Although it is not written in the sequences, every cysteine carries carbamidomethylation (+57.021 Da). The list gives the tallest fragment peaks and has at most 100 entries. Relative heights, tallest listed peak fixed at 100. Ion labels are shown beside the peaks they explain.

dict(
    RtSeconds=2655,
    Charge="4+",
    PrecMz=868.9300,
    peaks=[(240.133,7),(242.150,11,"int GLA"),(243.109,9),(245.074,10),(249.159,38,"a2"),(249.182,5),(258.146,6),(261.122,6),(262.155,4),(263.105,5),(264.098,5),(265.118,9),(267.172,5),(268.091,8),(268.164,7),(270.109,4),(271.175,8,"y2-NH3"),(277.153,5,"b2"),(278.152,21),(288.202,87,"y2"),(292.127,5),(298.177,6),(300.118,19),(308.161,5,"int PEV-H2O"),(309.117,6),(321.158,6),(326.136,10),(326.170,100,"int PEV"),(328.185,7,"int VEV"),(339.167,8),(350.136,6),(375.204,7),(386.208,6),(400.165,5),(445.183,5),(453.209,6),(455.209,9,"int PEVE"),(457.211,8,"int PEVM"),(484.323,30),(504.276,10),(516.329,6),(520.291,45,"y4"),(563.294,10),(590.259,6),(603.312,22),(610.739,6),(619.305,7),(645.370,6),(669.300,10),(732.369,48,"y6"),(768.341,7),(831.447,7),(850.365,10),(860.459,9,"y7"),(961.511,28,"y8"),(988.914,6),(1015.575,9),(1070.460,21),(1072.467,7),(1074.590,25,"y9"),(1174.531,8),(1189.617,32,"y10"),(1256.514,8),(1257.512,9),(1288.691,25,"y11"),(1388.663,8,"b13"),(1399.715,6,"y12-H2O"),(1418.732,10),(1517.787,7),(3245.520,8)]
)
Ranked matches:
* YLPEVMGDGLANQINNPEVEVDITKPDMTIR via the M+1 peak [40%]
* YLPEVMGDGLANQINN(deam)PEVEVDITKPDMTIR [15%]
* YLPEVMGDGLANQIN(deam)NPEVEVDITKPDMTIR [15%]
* YLPEVMGDGLAN(deam)QINNPEVEVDITKPDMTIR [10%]
Protein: Glypican-1 (GPC1, P35052) | Neutral mass: 3471.691 Da (M+1 peak)

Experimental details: The analysed material came from Homo sapiens. Urinary exosomes isolated from human urine; proteins digested, peptides fractionated for deep proteome analysis; ubiquitin-remnant (K-GG) peptides enriched by immunoprecipitation; LC-MS/MS on Q Exactive. Proteins were cut into peptides with trypsin. Ions fragmented via HCD.